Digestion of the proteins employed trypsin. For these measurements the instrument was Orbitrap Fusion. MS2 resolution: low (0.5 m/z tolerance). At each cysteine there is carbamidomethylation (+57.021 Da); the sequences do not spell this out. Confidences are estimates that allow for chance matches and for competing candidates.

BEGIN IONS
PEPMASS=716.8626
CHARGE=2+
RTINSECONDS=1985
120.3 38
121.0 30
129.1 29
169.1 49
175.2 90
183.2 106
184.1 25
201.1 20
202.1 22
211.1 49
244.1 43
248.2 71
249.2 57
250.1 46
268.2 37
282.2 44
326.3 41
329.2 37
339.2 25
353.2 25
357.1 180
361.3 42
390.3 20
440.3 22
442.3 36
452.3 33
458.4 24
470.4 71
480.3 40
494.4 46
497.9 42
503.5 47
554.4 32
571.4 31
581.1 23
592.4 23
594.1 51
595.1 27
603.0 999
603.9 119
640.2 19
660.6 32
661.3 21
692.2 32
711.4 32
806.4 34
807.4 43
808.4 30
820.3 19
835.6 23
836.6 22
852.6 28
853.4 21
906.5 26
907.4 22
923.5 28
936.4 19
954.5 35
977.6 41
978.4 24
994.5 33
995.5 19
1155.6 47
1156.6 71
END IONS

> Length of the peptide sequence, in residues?
Residue count: 13.

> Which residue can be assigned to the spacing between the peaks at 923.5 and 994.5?
Delta = 71.0; match: alanine (A) (residue mass 71.0).

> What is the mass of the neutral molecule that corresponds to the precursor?
1431.711 Da, which is the difference m/z − 1.00728 multiplied by 2.

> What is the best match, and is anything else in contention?
IDPIAAGGEDYRR - 99%

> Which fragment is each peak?
175.2 -> y1; 201.1 -> a2; 211.1 -> b2-H2O; 326.3 -> b3; 494.4 -> y3; 592.4 -> y4-NH3; 603.0 -> y11 2+; 806.4 -> b9-H2O; 906.5 -> y8-NH3; 923.5 -> y8; 977.6 -> y9-NH3; 994.5 -> y9; 995.5 -> y9 iso1